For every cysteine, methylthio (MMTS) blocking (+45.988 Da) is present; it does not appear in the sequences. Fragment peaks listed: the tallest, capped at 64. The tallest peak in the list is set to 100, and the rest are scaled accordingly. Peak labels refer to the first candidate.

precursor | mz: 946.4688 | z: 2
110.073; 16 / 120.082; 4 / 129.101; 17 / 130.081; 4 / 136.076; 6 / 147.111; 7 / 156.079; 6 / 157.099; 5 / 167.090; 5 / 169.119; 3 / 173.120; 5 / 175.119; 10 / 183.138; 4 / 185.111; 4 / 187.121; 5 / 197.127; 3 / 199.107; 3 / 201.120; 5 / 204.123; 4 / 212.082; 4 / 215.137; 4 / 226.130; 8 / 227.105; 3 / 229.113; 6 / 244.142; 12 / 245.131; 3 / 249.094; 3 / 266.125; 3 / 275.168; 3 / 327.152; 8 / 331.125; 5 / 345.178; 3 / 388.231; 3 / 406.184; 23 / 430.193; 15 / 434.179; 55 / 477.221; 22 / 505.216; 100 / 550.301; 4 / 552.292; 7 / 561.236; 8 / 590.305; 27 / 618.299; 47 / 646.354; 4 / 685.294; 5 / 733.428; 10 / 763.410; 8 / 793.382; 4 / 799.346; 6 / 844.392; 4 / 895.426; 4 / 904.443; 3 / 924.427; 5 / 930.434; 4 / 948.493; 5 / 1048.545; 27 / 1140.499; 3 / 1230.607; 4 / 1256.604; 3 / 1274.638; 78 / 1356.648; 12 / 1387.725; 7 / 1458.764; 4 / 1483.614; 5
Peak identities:
y1	175.119
y7	763.410
y10	1048.545
y12	1274.638
y13	1387.725
y14	1458.764
b4	434.179
b5	505.216
b6	618.299
b8	844.392
b9-NH3	924.427
a4	406.184
a5	477.221
a6	590.305
GV-CO internal	129.101
GV internal	157.099
TP internal	199.107
GHA internal	266.125
immonium H	110.073
immonium Y	136.076
Candidates:
- [Gln->pyro-Glu]-QQGHAIPEPSTPGVTYAR	0.90
Modified residues: cyclisation to pyroglutamate on the N-terminus
Molecular formula: C83H126N24O27
Calculated monoisotopic mass: 1890.9224 Da
Explained intensity: 67%
Residues whose order the peaks leave open: Q1-H4, P7-E8, P9-T11, P12-A17

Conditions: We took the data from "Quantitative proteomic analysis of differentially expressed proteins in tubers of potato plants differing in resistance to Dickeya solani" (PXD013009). The biological source of the sample is Solanum tuberosum. Sample conditions: material: tuber tissue. The enzyme used for digestion was trypsin. Measurements were performed with Q Exactive as the instrument.